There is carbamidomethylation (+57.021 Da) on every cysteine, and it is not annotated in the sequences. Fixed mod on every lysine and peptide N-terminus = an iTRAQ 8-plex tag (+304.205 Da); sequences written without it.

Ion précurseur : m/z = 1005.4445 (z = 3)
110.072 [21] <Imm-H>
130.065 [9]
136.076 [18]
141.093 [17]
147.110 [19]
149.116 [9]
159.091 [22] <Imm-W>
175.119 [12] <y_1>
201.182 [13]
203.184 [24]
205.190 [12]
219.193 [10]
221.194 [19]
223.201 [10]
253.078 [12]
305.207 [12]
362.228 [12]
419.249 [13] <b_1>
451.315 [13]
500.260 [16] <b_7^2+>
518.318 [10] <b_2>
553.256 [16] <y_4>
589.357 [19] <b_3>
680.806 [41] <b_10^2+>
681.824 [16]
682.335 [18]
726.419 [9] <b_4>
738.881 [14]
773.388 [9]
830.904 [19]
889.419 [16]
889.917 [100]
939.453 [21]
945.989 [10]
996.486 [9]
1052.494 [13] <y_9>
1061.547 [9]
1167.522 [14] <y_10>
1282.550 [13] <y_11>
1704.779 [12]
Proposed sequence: NVAHGTDMN(+0.98)DWWDN(+0.98)GSNQIAFCR
How sure: 85%
Not ruled out: NVAHGTDMNDWWDN(+0.98)GSNQIAFCR picked at isotope +1, probability 10%
PTMs: deamidation on N9 and deamidation on N14; Mass error: +3.0 ppm; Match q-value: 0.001; Neutral mass: 3013.312 Da; Order not shown by the fragments: G5-D7, M8-D10, G15-I19, A20-C22

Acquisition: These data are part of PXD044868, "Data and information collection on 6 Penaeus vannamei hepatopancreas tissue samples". Organism: Penaeus vannamei. Sample details: material: hepatopancreas; treatment: white spot syndrome virus infection; time: 12 h post infection. Proteolysis: trypsin. The instrument in this experiment was Q Exactive HF.